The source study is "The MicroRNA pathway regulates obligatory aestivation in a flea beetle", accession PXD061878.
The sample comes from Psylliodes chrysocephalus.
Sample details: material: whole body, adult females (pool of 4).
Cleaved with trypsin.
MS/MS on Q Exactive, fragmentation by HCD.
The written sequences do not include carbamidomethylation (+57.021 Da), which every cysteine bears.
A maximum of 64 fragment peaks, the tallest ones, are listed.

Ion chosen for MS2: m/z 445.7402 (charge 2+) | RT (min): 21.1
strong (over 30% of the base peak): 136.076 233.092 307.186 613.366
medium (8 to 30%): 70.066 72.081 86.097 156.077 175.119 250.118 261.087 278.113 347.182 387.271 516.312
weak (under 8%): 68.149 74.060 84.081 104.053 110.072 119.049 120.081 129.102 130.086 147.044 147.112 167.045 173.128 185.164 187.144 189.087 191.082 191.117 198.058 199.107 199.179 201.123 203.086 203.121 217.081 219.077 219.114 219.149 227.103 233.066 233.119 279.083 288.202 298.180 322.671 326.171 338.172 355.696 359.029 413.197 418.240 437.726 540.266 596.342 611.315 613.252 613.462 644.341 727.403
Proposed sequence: YNPEVIR (99%)
Molecular formula: C40H63N11O12 | Precursor error: +0.1 ppm | Explained intensity: 68% | Protein: Glucose-methanol-choline oxidoreductase N-terminal domain-containing protein (PSYICH_LOCUS8905, A0A9P0CX51) | Residues whose order the peaks leave open: none
Peak identities:
* 175.119 = y1
* 288.202 = y2
* 387.271 = y3
* 516.312 = y4
* 613.366 = y5
* 307.186 = y5++
* 727.403 = y6
* 278.113 = b2
* 596.342 = y5-NH3
* 298.180 = y5-H2O++
* 355.696 = y6-NH3++
* 261.087 = b2-NH3
* 250.118 = a2
* 199.107 = internal PE-CO
* 227.103 = internal PE
* 326.171 = internal PEV
* 70.066 = P immonium
* 72.081 = V immonium
* 86.097 = L/I immonium
* 136.076 = Y immonium